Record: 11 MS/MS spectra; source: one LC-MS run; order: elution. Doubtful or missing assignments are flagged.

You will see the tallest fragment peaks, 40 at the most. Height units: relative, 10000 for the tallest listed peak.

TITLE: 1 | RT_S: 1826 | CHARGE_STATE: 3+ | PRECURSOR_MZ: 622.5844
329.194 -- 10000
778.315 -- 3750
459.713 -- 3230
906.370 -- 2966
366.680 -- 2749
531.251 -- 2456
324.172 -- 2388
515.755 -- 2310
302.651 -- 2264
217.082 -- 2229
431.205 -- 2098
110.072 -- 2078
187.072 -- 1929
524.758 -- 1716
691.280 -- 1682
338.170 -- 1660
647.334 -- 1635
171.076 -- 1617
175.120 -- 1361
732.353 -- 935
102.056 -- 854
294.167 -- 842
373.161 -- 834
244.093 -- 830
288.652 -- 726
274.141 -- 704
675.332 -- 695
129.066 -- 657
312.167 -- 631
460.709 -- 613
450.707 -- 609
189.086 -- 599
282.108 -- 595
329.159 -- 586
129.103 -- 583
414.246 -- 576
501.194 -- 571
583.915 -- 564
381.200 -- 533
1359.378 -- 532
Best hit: HRSPS(+79.97)GAGEGASC(+57.02)SDGPR via the M+1 peak
Estimated probability: 80%
Alternative assignments: HRS(+79.97)PSGAGEGASC(+57.02)SDGPR via the M+1 peak 20%
Positional isomers that this scan does not fully resolve.
Peak identities for the leading candidate: 175.120 = y1, 329.194 = y3, 531.251 = y5, 691.280 = y6, 778.315 = y7, 906.370 = y9, 294.167 = b2, 381.200 = b3, 312.167 = y3-NH3, 274.141 = b5-H3PO4++, 302.651 = b6-H3PO4++, 675.332 = b7-H3PO4, 338.170 = b7-H3PO4++, 732.353 = b8-H3PO4, 366.680 = b8-H3PO4++, 431.205 = b9-H3PO4++, 459.713 = b10-H3PO4++, 129.066 = internal GA, 187.072 = internal GE, 244.093 = internal GEG, 102.056 = immonium E, 110.072 = immonium H

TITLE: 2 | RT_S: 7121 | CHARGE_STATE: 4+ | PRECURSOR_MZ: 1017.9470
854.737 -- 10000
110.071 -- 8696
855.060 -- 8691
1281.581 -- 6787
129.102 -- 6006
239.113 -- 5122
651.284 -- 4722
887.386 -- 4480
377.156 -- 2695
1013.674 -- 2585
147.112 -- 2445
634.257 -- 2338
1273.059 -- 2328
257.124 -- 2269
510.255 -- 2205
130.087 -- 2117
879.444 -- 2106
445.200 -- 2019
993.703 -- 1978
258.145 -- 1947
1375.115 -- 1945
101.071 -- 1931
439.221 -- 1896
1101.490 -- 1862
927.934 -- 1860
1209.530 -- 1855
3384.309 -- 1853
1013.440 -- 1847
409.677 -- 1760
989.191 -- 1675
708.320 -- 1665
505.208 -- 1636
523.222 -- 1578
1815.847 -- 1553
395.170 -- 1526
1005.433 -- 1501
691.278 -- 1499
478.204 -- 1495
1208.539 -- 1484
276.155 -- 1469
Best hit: QQHEGAQGALDSGEPPQC(+57.02)RS(+79.97)PEGEQEDRPGLHAYEK via the M+1 peak
Estimated probability: 85%
Alternative assignments: nothing close
Explained intensity: 61% | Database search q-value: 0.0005
Peak identities: 147.112 = y1, 276.155 = y2, 439.221 = y3, 510.255 = y4, 927.934 = y16++, 887.386 = y22+++, 257.124 = b2, 523.222 = b4, 651.284 = b6, 129.102 = y1-H2O, 130.087 = y1-NH3, 258.145 = y2-H2O, 1273.059 = y21-H2O++, 1281.581 = y22-H3PO4++, 239.113 = b2-H2O, 377.156 = b3-NH3, 634.257 = b6-NH3, 409.677 = b8-H2O++, 445.200 = b9-H2O++, 101.071 = a1, 1013.440 = parent-NH3++++, 395.170 = internal QHE, 110.071 = immonium H

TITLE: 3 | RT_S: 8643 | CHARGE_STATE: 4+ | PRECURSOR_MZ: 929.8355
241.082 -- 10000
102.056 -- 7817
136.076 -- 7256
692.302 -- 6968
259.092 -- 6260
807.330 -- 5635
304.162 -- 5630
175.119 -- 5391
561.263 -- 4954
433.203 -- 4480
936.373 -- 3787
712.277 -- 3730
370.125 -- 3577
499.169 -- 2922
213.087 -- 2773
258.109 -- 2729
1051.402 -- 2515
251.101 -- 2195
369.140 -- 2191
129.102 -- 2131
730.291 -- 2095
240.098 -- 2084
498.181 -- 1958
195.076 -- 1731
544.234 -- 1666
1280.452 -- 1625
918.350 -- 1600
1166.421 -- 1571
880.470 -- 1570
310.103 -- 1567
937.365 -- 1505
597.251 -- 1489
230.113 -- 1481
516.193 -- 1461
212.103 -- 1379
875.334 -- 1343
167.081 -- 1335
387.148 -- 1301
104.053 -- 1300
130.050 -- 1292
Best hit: QEEEVDYES(+79.97)EEEEEREGEENDDEDMQEER via the M+2 peak
Estimated probability: 90%
Alternative assignments: QEEEVDYES(+79.97)EEEEEREGEEN(+0.98)DDEDMQEER via the M+1 peak 10%
The extra dalton could be deamidation or an isotope peak.
Explained intensity: 83% | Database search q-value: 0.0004
Peak identities for the leading candidate: 175.119 = y1, 304.162 = y2, 433.203 = y3, 561.263 = y4, 692.302 = y5, 807.330 = y6, 936.373 = y7, 1051.402 = y8, 1166.421 = y9, 258.109 = b2, 387.148 = b3, 516.193 = b4, 730.291 = b6, 544.234 = y4-NH3, 240.098 = b2-H2O, 241.082 = b2-NH3, 369.140 = b3-H2O, 370.125 = b3-NH3, 498.181 = b4-H2O, 499.169 = b4-NH3, 597.251 = b5-H2O, 712.277 = b6-H2O, 875.334 = b7-H2O, 230.113 = a2, 259.092 = internal EE, 102.056 = immonium E, 104.053 = immonium M, 136.076 = immonium Y

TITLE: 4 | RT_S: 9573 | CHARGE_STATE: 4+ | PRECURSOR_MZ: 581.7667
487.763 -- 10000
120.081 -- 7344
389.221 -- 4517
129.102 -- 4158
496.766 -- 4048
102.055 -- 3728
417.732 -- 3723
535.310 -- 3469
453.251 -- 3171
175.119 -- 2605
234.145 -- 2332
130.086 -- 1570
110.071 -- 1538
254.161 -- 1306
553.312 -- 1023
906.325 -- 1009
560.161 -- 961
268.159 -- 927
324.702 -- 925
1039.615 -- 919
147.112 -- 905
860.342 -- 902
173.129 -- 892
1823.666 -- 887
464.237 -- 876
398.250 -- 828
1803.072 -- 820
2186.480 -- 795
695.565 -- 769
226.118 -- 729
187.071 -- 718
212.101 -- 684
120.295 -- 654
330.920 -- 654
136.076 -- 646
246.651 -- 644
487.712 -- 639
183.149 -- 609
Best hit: RQLHLEGASLELS(+79.97)DDDTESK via the M+1 peak
Estimated probability: 90%
Alternative assignments: RQLHLEGAS(+79.97)LELSDDDTESK via the M+1 peak 5%
Positional isomers that this scan does not fully resolve.
Explained intensity: 66% | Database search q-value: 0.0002
Peak identities for the leading candidate: 147.112 = y1, 234.145 = y2, 464.237 = y4, 398.250 = b3, 535.310 = b4, 268.159 = b4++, 324.702 = b5++, 389.221 = b6++, 417.732 = b7++, 453.251 = b8++, 496.766 = b9++, 553.312 = b10++, 129.102 = y1-H2O, 130.086 = y1-NH3, 487.763 = b9-H2O++, 187.071 = internal EG, 102.055 = immonium E, 110.071 = immonium H

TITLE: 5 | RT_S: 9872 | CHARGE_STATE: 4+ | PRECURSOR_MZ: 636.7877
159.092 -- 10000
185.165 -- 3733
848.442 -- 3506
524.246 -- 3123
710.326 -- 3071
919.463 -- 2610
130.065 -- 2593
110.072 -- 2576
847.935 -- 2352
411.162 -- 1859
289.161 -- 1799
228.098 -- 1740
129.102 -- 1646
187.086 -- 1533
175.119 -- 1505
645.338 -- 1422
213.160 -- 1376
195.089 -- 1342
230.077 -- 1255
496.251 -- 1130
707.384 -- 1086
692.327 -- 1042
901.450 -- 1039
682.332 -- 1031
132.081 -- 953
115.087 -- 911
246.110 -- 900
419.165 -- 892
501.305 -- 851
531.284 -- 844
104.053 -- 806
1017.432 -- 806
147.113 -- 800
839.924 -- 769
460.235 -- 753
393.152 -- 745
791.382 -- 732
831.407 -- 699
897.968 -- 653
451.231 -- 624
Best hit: HGTDLWIDN(+0.98)MS(+79.97)SAVPNHSPEKK
Estimated probability: 30%
Alternative assignments: HGTDLWIDNMS(+79.97)SAVPN(+0.98)HSPEKK 20%; HGTDLWIDNMSSAVPNHS(+79.97)PEKK via the M+1 peak 15%; HGTDLWIDNMSS(+79.97)AVPNHSPEKK via the M+1 peak 10%
Peak identities for the leading candidate: 147.113 = y1, 501.305 = y4, 195.089 = b2, 411.162 = b4, 524.246 = b5, 710.326 = b6, 129.102 = y1-H2O, 707.384 = y6-H2O, 919.463 = y8-NH3, 460.235 = y8-NH3++, 393.152 = b4-H2O, 496.251 = a5, 682.332 = a6, 104.053 = immonium M, 110.072 = immonium H, 159.092 = immonium W

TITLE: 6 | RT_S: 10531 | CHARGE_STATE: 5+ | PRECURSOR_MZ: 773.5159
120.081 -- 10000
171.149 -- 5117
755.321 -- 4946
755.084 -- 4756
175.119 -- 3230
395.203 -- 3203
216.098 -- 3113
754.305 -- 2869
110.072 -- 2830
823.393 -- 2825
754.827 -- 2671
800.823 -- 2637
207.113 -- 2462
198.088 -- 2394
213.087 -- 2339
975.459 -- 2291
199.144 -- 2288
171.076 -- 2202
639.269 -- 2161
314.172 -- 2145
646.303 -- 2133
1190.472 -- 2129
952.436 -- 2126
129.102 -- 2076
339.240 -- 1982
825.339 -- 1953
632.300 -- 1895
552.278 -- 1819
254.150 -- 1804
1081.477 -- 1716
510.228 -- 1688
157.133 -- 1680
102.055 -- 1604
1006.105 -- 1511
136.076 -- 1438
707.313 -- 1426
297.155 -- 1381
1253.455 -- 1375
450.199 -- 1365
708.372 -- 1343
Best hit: QSVTS(+79.97)FPDADAFHHQVHDDDLLSSS(+79.97)EEEC(+57.02)KDR via the M+2 peak
Estimated probability: 10%
Alternative assignments: QSVTS(+79.97)FPDADAFHHQVHDDDLLS(+79.97)SSEEEC(+57.02)KDR via the M+2 peak 10%; QSVTS(+79.97)FPDADAFHHQVHDDDLLSS(+79.97)SEEEC(+57.02)KDR via the M+2 peak 5%; QS(+79.97)VTSFPDADAFHHQVHDDDLLSSS(+79.97)EEEC(+57.02)KDR via the M+2 peak 5%
Positional isomers that this scan does not fully resolve.
Peak identities for the leading candidate: 175.119 = y1, 707.313 = y5, 216.098 = b2, 198.088 = b2-H2O, 297.155 = b3-H2O, 632.300 = b6-H3PO4, 102.055 = immonium E, 110.072 = immonium H, 120.081 = immonium F

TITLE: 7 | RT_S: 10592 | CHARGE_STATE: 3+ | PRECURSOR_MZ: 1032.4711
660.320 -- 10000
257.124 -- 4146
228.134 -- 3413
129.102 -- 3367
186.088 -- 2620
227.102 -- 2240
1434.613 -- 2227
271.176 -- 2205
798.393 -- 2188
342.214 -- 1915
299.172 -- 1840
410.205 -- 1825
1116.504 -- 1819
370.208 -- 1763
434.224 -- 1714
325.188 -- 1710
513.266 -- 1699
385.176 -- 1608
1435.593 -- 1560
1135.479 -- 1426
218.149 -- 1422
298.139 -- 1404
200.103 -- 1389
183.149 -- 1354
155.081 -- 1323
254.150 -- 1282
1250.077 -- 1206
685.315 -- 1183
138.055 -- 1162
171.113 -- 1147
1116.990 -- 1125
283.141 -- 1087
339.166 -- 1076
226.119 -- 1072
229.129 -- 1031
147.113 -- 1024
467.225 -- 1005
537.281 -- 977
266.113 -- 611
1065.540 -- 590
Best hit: LGGAAQGPLPEASKGDLPSDSGFS(+79.97)DPESEAK via the M+1 peak
Estimated probability: 55%
Alternative assignments: LGGAAQGPLPEASKGDLPSDS(+79.97)GFSDPESEAK via the M+1 peak 30%
Positional isomers that this scan does not fully resolve.
Peak identities for the leading candidate: 147.113 = y1, 218.149 = y2, 434.224 = y4, 660.320 = y6, 171.113 = b2, 228.134 = b3, 299.172 = b4, 370.208 = b5, 129.102 = y1-H2O, 1434.613 = y14-H3PO4, 1116.504 = y22-H3PO4++, 1250.077 = y25-H3PO4++, 537.281 = b7-H2O, 271.176 = a4, 342.214 = a5, 155.081 = internal GP, 186.088 = internal QG, 200.103 = internal AQ, 227.102 = internal PE, 257.124 = internal AQG, 283.141 = internal QGP, 298.139 = internal PEA, 513.266 = internal PEASK

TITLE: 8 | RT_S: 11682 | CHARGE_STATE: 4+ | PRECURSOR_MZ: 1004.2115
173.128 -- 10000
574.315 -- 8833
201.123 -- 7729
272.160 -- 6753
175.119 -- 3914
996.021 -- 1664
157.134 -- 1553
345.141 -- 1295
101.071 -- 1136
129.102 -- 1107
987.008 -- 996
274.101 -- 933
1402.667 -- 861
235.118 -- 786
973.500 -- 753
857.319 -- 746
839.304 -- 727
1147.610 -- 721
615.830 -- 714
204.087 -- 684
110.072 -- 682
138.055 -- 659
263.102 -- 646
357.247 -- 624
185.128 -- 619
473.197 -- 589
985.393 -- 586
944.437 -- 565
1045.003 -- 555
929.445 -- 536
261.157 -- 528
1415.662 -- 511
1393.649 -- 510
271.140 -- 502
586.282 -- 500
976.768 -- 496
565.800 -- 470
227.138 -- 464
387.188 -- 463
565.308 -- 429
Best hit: TVAIS(+79.97)DAAQLPHDYC(+57.02)TTPGGTLFSTT(+79.97)PGGTRIIYDR via the M+1 peak
Estimated probability: 25%
Alternative assignments: TVAISDAAQLPHDYC(+57.02)TT(+79.97)PGGTLFSTT(+79.97)PGGTRIIYDR via the M+1 peak 15%
Positional isomers that this scan does not fully resolve.
Peak identities for the leading candidate: 175.119 = y1, 574.315 = y10++, 1045.003 = y19++, 201.123 = b2, 272.160 = b3, 565.308 = y10-H2O++, 565.800 = y10-NH3++, 615.830 = y11-H3PO4++, 996.021 = y19-H3PO4++, 173.128 = a2, 157.134 = internal AI-CO, 185.128 = internal AI, 235.118 = internal PH, 271.140 = internal AAQ, 101.071 = immonium Q, 110.072 = immonium H

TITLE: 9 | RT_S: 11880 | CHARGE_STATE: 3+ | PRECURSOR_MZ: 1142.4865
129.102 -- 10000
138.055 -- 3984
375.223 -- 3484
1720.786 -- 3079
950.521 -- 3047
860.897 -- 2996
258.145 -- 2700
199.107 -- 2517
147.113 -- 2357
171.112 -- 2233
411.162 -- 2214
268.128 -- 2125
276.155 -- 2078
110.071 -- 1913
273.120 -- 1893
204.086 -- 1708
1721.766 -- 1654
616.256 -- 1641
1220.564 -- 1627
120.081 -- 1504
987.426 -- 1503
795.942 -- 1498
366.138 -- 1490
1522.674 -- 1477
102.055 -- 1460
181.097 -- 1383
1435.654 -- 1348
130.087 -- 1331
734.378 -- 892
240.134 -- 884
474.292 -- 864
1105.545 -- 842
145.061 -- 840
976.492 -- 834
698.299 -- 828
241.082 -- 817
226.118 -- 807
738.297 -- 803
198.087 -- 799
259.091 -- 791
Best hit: SGAGSS(+79.97)PETKEQNS(+79.97)ALPTSSQDEELMEVVEK via the M+1 peak
Estimated probability: 45%
Alternative assignments: SGAGSS(+79.97)PET(+79.97)KEQNSALPTSSQDEELMEVVEK via the M+1 peak 10%; SGAGS(+79.97)S(+79.97)PETKEQNSALPTSSQDEELMEVVEK via the M+1 peak 10%; SGAGS(+79.97)SPETKEQNS(+79.97)ALPTSSQDEELMEVVEK via the M+1 peak 5%
Positional isomers that this scan does not fully resolve.
Peak identities for the leading candidate: 147.113 = y1, 276.155 = y2, 375.223 = y3, 474.292 = y4, 734.378 = y6, 976.492 = y8, 1105.545 = y9, 1220.564 = y10, 1435.654 = y12, 1522.674 = y13, 1720.786 = y15, 860.897 = y15++, 145.061 = b2, 273.120 = b4, 129.102 = y1-H2O, 130.087 = y1-NH3, 258.145 = y2-H2O, 198.087 = b3-H2O, 616.256 = internal PTSSQD, 102.055 = immonium E

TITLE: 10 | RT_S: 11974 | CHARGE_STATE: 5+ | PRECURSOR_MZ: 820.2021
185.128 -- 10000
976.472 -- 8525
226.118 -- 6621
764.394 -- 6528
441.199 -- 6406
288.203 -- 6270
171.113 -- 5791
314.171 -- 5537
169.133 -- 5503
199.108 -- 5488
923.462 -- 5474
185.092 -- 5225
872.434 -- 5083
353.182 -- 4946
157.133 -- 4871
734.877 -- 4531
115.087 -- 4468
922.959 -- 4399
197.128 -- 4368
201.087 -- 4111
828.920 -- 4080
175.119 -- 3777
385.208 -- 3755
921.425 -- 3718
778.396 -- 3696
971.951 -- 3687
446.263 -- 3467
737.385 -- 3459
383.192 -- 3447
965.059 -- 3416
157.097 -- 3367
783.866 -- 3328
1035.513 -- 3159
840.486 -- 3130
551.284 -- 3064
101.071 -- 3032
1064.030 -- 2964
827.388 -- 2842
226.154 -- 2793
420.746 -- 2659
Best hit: LAEAPSPAPTPSPTPVEDLGPQTSTSPGRLS(+79.97)PDFAEELR via the M+2 peak
Estimated probability: 90%
Alternative assignments: nothing close
Explained intensity: 89% | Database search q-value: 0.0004
Peak identities: 175.119 = y1, 288.203 = y2, 764.394 = y6, 976.472 = y8, 783.866 = y13++, 827.388 = y14++, 921.425 = y16++, 971.951 = y17++, 185.128 = b2, 314.171 = b3, 385.208 = b4, 737.385 = b8, 734.877 = y13-H3PO4++, 778.396 = y14-H3PO4++, 828.920 = y15-H3PO4++, 872.434 = y16-H3PO4++, 922.959 = y17-H3PO4++, 1035.513 = y19-H3PO4++, 1064.030 = y20-H3PO4++, 551.284 = b6-H2O, 157.133 = a2, 157.097 = internal PS-CO, 169.133 = internal PV-CO, 171.113 = internal LG, 185.092 = internal PS, 197.128 = internal PV, 199.108 = internal PT, 201.087 = internal AE, 226.118 = internal PQ, 353.182 = internal APSP, 383.192 = internal PTPS, 441.199 = internal PVED, 101.071 = immonium Q, 923.462 = y17-H3PO4++ iso1

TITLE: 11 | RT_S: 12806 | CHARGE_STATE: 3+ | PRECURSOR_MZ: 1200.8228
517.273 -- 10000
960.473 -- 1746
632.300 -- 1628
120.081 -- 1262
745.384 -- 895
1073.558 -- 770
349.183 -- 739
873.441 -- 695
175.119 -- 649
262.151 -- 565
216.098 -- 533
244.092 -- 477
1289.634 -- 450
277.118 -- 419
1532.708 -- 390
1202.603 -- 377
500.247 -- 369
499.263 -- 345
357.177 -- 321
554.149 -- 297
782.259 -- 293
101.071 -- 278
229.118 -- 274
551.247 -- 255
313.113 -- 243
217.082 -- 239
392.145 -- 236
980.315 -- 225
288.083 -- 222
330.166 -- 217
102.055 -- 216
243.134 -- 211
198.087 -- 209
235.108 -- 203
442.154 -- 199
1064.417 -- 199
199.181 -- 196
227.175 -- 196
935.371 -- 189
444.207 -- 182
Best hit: S(+79.97)PSSDLDT(+79.97)DAEGDDFELLDQSELSQLDPASSR via the M+1 peak
Estimated probability: 55%
Alternative assignments: SPS(+79.97)SDLDT(+79.97)DAEGDDFELLDQSELSQLDPASSR via the M+1 peak 15%; SPSS(+79.97)DLDT(+79.97)DAEGDDFELLDQSELSQLDPASSR via the M+1 peak 15%
Positional isomers that this scan does not fully resolve.
Peak identities for the leading candidate: 175.119 = y1, 262.151 = y2, 349.183 = y3, 517.273 = y5, 632.300 = y6, 745.384 = y7, 873.441 = y8, 960.473 = y9, 1073.558 = y10, 1202.603 = y11, 1289.634 = y12, 1532.708 = y14, 554.149 = b5, 782.259 = b7, 499.263 = y5-H2O, 500.247 = y5-NH3, 980.315 = b9-H3PO4, 198.087 = internal QS-H2O, 199.181 = internal LL-CO, 216.098 = internal QS, 217.082 = internal SE, 227.175 = internal LL, 229.118 = internal DL, 243.134 = internal EL, 244.092 = internal DQ, 277.118 = internal FE, 288.083 = internal GDD, 330.166 = internal SEL, 357.177 = internal LDQ, 392.145 = internal DFE, 444.207 = internal LDQS, 101.071 = immonium Q, 102.055 = immonium E, 120.081 = immonium F

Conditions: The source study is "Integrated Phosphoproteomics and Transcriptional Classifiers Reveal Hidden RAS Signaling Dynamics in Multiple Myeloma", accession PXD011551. Taxonomy: Homo sapiens. Phosphoproteomics of human multiple myeloma cell lines to study RAS-related signaling. Here two lines, MM.1S and AMO-1, are profiled in three biological replicates each, label-free. Cells lysed in guanidine HCl, trypsin digested, desalted on C18, phosphopeptides enriched by Fe3+-IMAC; nanoLC 3.5 h gradient on C18, Q Exactive Plus, data-dependent HCD, label-free. The sample: health: multiple myeloma; strain: MM.1S; extract: phosphopeptide enrichment (Fe3+-IMAC). The protease used was trypsin. Instrument: Q Exactive Plus (fragmentation by HCD).